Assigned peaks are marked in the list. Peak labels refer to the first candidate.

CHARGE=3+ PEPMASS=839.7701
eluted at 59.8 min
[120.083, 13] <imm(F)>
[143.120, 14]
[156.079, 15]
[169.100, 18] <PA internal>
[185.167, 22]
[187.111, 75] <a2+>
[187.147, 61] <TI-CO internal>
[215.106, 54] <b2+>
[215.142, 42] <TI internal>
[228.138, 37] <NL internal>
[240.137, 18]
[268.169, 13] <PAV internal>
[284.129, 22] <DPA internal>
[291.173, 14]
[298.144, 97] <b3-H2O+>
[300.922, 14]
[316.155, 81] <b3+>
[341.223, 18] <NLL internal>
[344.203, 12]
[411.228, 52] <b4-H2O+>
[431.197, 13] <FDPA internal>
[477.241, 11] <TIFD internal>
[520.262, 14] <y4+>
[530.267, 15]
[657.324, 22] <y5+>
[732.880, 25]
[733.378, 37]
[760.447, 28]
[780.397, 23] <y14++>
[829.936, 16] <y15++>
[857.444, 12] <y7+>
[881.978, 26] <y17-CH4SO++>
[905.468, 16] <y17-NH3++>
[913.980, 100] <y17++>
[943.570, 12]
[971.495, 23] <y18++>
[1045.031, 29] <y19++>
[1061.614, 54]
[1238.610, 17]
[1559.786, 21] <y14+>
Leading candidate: DVTIFDPAVGTGNLLM[Oxidation]TVHNQMK (90%)
Chemical formula: C109H177N29O35S2 | Mass error: +19.1 ppm | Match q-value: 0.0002 | Protein match: Class I SAM-dependent methyltransferase (BTBSAS_10280, A0A1D2LXR1) | Neutral mass: 2516.288 Da | Order not fixed by the main ion series: D1-V2, P7-A8, G10-M16, T17-V18, N20-K23

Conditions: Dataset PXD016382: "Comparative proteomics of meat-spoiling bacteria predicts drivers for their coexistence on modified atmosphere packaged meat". Sample conditions: material: bacterial cells; medium: meat simulation medium; time: exponential growth phase. Protease used: trypsin. Instrument and fragmentation method: Q Exactive HF-X, HCD.